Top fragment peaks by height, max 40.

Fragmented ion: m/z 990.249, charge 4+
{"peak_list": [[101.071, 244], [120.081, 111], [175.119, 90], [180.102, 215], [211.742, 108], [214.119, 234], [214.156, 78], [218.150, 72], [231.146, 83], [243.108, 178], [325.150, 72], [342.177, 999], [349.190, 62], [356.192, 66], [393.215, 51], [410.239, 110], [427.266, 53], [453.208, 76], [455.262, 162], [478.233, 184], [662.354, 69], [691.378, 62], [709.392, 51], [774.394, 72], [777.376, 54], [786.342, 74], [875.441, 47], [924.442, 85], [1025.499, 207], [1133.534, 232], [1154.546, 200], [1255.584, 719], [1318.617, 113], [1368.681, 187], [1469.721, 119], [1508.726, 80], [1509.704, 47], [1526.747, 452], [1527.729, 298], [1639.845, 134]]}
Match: LM[Oxidation]NAGIRPHNNVVDITNFVLLEYGQPLHAFDYDR (possible)
Assignments: imm Q 101.07; y9+ 1133.53; y11+ 1318.62; imm F 120.08; y1+ 175.12; y3+ 453.21; y6+ 786.34; b14++ 774.39

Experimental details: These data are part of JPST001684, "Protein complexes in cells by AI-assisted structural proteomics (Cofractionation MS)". Taxonomy: Bacillus subtilis subsp. subtilis str. 168. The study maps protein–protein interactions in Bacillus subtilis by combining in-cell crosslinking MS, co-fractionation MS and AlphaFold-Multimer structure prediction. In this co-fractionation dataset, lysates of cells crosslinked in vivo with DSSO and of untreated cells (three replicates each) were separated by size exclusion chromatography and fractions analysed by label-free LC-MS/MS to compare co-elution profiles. The sample: strain: 168. Digestion enzyme: trypsin. Instrument used: Q Exactive.